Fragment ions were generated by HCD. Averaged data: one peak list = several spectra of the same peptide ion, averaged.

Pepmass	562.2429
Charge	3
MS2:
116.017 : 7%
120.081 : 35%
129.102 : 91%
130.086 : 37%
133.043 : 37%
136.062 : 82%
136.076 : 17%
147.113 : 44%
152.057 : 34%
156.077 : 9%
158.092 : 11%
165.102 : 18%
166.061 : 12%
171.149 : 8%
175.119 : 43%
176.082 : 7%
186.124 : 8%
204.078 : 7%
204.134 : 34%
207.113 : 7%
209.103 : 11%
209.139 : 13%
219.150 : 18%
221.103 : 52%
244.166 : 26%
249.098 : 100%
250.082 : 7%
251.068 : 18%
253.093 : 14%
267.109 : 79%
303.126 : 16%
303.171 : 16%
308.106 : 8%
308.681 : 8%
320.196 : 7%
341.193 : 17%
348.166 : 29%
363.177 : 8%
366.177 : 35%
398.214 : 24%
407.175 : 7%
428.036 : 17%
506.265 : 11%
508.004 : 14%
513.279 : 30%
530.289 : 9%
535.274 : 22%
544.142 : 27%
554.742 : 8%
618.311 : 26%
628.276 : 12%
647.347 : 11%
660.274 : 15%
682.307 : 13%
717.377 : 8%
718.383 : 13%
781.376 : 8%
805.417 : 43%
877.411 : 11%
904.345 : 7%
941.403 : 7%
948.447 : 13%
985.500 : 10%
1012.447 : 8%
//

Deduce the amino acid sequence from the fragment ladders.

The precursor appears at m/z 562.2429 with charge 3+; its neutral mass is 1683.707 Da.

In the y series, reading runs from the C-terminus and begins at water plus a proton (19.018):
y1 147.113: +128.095 = K
y2 204.134: +57.021 = G
y3 341.193: +137.059 = H
y4 398.214: +57.021 = G
y5 535.274: +137.060 = H
y6 682.307: +147.033 = M(+15.99)
y7 781.376: +99.069 = V
y? 941.403: +160.027 = a gap that may be C + G (this step gives no order)
y? 1012.447: +71.044 = A
Difference between MH+ and the last y ion: 672.27 = residues not identified by this step

Starting from a proton (1.007), the b series reads from the N-terminus:
b2 267.109: +266.102 = a gap that may be E + H (this step gives no order)
b3 366.177: +99.068 = V
b? 904.345: +538.168 = residues not identified by this step

Joining the ladders at b 366.177 and y 1012.447: 307.10 = residues not identified by this step

What the steps support is <gap 266.102>V<gap 307.10>A<gap 160.027>VM(+15.99)HGHGK; they leave the rest open.

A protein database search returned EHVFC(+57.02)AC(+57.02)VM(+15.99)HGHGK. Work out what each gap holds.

266.102: EH, 266.102 by calculation
307.10: FC(+57.02), 307.099 by calculation
160.027: C(+57.02), 160.031 by calculation
The whole peptide comes to 1683.707 Da, against 1683.707 measured.

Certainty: confident
Assignments: 120.081 (imm(F)); 129.102 (y1-H2O); 130.086 (y1-NH3); 133.043 (imm(C(cam))); 147.113 (y1); 186.124 (y2-H2O); 204.134 (y2); 249.098 (b2-H2O); 267.109 (b2); 341.193 (y3); 348.166 (b3-H2O); 366.177 (b3); 398.214 (y4); 407.175 (internal-VFC(+57.02)); 535.274 (y5); 618.311 (y6-CH4SO); 628.276 (y11-CH4SO 2+); 660.274 (y11 2+); 682.307 (y6); 717.377 (y7-CH4SO); 781.376 (y7); 877.411 (y8-CH4SO); 904.345 (b7); 941.403 (y8); 948.447 (y9-CH4SO); 1012.447 (y9)